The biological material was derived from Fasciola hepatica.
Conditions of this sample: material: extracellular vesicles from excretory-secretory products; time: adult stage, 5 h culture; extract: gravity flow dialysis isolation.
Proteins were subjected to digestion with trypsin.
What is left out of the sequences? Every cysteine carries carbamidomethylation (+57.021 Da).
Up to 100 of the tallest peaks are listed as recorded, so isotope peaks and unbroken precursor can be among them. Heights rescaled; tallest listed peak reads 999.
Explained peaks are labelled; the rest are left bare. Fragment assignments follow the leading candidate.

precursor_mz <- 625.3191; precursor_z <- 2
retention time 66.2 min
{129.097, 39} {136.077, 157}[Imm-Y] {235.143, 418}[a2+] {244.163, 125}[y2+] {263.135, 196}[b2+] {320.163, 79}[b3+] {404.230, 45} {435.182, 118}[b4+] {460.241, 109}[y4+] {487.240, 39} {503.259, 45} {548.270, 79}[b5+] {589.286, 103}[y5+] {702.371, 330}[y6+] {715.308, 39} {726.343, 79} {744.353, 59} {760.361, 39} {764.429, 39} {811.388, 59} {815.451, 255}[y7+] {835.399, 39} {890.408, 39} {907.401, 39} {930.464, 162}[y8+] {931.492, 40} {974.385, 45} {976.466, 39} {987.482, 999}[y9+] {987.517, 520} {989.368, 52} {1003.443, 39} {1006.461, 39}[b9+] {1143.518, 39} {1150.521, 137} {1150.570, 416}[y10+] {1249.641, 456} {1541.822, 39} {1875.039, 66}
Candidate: VYGDLLESEPK (confidence 99%)
Molecular formula: C56H88N12O20 | Share of listed intensity explained: 63% | Bond coverage: 8 of 10 | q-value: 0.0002 | Measured neutral mass: 1248.624 Da | Stretches of unproven order: S8-E9, P10-K11